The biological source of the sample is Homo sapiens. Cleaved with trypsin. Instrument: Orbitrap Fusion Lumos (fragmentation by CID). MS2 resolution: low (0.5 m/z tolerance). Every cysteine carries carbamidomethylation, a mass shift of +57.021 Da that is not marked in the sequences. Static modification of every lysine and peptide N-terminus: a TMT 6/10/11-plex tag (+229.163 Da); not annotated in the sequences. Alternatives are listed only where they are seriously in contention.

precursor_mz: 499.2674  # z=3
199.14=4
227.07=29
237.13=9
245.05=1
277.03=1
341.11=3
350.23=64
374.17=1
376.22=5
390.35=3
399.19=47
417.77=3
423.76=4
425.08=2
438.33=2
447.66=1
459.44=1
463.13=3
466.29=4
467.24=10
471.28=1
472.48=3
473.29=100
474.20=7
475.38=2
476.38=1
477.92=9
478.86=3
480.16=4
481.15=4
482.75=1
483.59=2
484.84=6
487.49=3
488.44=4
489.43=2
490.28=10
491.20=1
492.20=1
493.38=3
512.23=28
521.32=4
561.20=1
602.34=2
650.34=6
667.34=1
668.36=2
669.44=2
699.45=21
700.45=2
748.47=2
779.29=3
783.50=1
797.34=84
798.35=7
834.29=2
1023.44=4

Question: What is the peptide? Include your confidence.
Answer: YQEM(ox)PEPK
How sure: 0.99

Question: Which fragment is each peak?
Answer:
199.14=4 [none]
227.07=29 [none]
237.13=9 [y2²⁺]
245.05=1 [none]
277.03=1 [none]
341.11=3 [none]
350.23=64 [y4²⁺]
374.17=1 [none]
376.22=5 [y1]
390.35=3 [b4-H2O²⁺]
399.19=47 [b4²⁺]
417.77=3 [none]
423.76=4 [y5²⁺]
425.08=2 [none]
438.33=2 [none]
447.66=1 [none]
459.44=1 [none]
463.13=3 [none]
466.29=4 [none]
467.24=10 [none]
471.28=1 [none]
472.48=3 [none]
473.29=100 [y2]
474.20=7 [y2+i]
475.38=2 [none]
476.38=1 [none]
477.92=9 [none]
478.86=3 [none]
480.16=4 [none]
481.15=4 [none]
482.75=1 [none]
483.59=2 [none]
484.84=6 [none]
487.49=3 [none]
488.44=4 [y6²⁺]
489.43=2 [none]
490.28=10 [none]
491.20=1 [none]
492.20=1 [none]
493.38=3 [none]
512.23=28 [b6²⁺]
521.32=4 [b2]
561.20=1 [none]
602.34=2 [none]
650.34=6 [b3]
667.34=1 [none]
668.36=2 [none]
669.44=2 [none]
699.45=21 [y4]
700.45=2 [y4+i]
748.47=2 [none]
779.29=3 [b4-H2O]
783.50=1 [none]
797.34=84 [b4]
798.35=7 [b4+i]
834.29=2 [none]
1023.44=4 [b6]